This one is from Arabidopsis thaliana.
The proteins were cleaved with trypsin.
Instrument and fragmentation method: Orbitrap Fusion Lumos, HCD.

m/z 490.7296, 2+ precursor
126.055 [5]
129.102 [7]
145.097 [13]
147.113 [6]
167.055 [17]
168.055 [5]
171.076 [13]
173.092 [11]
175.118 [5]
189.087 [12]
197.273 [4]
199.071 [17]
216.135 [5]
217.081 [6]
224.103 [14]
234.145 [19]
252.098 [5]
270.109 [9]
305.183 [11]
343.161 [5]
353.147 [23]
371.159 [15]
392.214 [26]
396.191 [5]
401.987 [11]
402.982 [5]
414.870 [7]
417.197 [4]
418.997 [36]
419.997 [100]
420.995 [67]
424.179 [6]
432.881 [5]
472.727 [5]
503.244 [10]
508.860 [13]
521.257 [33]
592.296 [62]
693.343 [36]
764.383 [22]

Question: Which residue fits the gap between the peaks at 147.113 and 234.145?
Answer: Spacing 87.032 -> serine (S), residue mass 87.032.

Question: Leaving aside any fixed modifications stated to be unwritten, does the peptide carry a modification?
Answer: Nope.

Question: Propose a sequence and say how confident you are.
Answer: ESATAESASK
Confidence: confident, 99%
Not ruled out: none close

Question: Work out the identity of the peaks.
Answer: 147.113 (y1); 234.145 (y2); 305.183 (y3); 392.214 (y4); 521.257 (y5); 592.296 (y6); 693.343 (y7); 764.383 (y8); 217.081 (b2); 129.102 (y1-H2O); 216.135 (y2-H2O); 503.244 (y5-H2O); 199.071 (b2-H2O); 270.109 (b3-H2O); 371.159 (b4-H2O); 189.087 (a2); 145.097 (AT-CO internal); 173.092 (AT internal)

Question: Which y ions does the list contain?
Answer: y1, y2, y3, y4, y5, y6, y7 and y8.

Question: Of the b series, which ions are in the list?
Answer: b2.